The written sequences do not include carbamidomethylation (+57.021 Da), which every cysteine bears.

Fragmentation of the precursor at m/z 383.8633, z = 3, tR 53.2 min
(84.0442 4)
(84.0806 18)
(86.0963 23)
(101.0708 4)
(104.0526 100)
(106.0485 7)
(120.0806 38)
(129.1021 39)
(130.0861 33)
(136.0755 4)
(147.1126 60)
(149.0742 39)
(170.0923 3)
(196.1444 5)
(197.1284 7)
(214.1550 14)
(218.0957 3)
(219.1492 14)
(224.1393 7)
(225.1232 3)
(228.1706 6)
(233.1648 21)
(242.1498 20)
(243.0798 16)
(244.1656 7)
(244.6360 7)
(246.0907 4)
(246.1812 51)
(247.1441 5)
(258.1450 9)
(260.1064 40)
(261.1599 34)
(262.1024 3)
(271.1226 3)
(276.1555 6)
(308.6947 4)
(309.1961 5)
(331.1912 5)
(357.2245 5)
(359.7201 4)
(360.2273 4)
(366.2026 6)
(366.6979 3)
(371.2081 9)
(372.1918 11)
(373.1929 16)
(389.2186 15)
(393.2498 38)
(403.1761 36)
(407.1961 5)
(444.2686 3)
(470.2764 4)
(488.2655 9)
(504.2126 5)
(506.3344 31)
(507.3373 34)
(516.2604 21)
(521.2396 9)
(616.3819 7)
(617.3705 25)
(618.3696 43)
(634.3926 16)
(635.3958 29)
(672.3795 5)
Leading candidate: MRDILNMEK - near certain, 99%
Monoisotopic mass: 1148.5682 Da
Error: -0.1 ppm
Matched intensity: 36%
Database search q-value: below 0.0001
Species: Homo sapiens
Order taken from the database: M1-D3
Fragment assignments:
(84.0442 4) = imm. E-18
(84.0806 18) = imm. K-17
(86.0963 23) = imm. L/I
(101.0708 4) = ?
(104.0526 100) = imm. M
(106.0485 7) = ?
(120.0806 38) = ?
(129.1021 39) = y_1-18
(130.0861 33) = y_1-17
(136.0755 4) = ?
(147.1126 60) = y_1
(149.0742 39) = ?
(170.0923 3) = ?
(196.1444 5) = ?
(197.1284 7) = ?
(214.1550 14) = ?
(218.0957 3) = ?
(219.1492 14) = ?
(224.1393 7) = ?
(225.1232 3) = ?
(228.1706 6) = ?
(233.1648 21) = ?
(242.1498 20) = ?
(243.0798 16) = ?
(244.1656 7) = ?
(244.6360 7) = ?
(246.0907 4) = ?
(246.1812 51) = ?
(247.1441 5) = ?
(258.1450 9) = y_2-18
(260.1064 40) = ?
(261.1599 34) = ?
(262.1024 3) = ?
(271.1226 3) = b_2-17
(276.1555 6) = y_2
(308.6947 4) = ?
(309.1961 5) = ?
(331.1912 5) = ?
(357.2245 5) = ?
(359.7201 4) = ?
(360.2273 4) = ?
(366.2026 6) = ?
(366.6979 3) = ?
(371.2081 9) = ?
(372.1918 11) = ?
(373.1929 16) = ?
(389.2186 15) = ?
(393.2498 38) = ?
(403.1761 36) = b_3
(407.1961 5) = y_3
(444.2686 3) = ?
(470.2764 4) = ?
(488.2655 9) = a_4
(504.2126 5) = y_4-17
(506.3344 31) = ?
(507.3373 34) = ?
(516.2604 21) = b_4
(521.2396 9) = y_4
(616.3819 7) = ?
(617.3705 25) = ?
(618.3696 43) = ?
(634.3926 16) = ?
(635.3958 29) = ?
(672.3795 5) = ?

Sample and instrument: The study's record names Escherichia coli and Homo sapiens. The sample: strain: A549; material: cells; treatment: no fixation; dose: 1 mM labeling reagent; time: 30 min labeling; medium: Ham's F-12K with 10% FBS. Cleaved with trypsin. Note that the data were acquired on Orbitrap Eclipse with HCD fragmentation.